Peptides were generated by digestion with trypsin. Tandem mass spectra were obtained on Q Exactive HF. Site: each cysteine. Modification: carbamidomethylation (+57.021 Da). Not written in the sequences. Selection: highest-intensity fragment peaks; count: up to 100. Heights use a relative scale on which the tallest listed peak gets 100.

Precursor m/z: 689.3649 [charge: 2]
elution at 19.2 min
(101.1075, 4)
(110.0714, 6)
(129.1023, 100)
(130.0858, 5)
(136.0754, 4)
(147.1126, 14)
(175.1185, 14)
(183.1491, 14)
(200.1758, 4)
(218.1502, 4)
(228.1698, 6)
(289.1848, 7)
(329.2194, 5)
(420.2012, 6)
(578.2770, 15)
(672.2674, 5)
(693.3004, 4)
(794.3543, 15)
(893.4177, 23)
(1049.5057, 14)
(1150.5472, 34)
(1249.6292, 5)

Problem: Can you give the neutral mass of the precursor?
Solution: By the relation M = (m/z − 1.00728) × 2, M is 1376.715 Da.

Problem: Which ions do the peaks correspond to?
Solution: y(1)-18 = 129.1023, y(12) = 1150.5472, y(9) = 893.4177, y(8) = 794.3543, y(6) = 578.2770, y(11) = 1049.5057, y(1) = 147.1126, y(3) = 289.1848, b(2) = 228.1698, y(13) = 1249.6292, y(1)-17 = 130.0858, b(3) = 329.2194, y(7) = 693.3004, y(2) = 218.1502, a(1) = 101.1075, a(2) = 200.1758

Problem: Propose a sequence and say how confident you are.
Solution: {"KVTGVVTDSSDAAK": "99%"}

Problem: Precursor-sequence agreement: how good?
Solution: +0.4 ppm, based on a calculated m/z of 689.3646.